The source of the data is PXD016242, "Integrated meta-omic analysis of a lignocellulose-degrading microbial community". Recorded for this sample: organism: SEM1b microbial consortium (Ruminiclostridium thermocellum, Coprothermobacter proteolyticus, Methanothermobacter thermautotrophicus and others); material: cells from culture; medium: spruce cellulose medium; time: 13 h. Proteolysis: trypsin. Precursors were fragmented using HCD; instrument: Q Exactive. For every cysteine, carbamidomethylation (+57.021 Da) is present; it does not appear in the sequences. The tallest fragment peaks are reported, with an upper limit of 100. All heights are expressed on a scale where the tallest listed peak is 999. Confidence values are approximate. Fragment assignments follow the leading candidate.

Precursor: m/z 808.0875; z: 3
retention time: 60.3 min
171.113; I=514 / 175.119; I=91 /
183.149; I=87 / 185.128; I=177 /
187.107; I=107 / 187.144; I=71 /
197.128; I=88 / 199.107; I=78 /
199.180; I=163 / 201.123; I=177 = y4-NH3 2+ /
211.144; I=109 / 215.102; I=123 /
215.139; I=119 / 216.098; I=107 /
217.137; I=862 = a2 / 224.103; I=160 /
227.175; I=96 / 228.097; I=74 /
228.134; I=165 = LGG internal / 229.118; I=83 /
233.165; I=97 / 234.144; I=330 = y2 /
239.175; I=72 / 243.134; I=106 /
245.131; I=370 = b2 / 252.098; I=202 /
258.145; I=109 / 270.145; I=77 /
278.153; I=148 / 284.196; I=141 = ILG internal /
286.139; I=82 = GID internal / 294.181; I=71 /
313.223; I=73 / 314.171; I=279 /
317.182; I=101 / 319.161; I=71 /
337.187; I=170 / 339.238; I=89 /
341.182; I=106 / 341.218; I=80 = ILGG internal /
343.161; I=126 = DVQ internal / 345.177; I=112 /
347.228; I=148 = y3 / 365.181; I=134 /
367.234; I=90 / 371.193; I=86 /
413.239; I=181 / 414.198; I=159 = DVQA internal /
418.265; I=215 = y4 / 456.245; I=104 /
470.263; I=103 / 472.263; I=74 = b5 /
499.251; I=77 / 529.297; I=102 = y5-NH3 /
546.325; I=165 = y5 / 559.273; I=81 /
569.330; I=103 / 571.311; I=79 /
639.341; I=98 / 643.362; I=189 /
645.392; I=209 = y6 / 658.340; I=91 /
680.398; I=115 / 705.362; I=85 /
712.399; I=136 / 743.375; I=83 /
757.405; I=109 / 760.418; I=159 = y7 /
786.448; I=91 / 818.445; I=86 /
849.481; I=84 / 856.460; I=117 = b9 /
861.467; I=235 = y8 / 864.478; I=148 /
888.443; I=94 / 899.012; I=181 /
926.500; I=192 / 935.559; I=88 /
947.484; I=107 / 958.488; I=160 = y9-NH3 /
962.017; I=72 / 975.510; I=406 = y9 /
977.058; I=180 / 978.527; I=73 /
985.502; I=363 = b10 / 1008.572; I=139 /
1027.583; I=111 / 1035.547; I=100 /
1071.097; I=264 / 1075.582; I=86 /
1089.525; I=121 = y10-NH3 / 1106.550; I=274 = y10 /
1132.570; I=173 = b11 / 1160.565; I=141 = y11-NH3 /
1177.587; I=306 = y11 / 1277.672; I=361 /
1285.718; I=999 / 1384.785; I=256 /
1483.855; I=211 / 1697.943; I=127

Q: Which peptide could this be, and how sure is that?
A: MILGGIDGVEFIAMNTDVQALSK
Assignment confidence: firm
Alternatives: none

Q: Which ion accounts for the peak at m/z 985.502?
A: Ion: b10. m/z: 985.502. Corresponds to the first 10 residues (MILGGIDGVE), charge 1+.

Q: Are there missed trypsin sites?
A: Missed sites: 0.

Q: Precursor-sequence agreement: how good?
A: Expected m/z 808.0834; deviation +5.1 ppm.

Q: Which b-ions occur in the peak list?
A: b2, b5, b9, b10 and b11.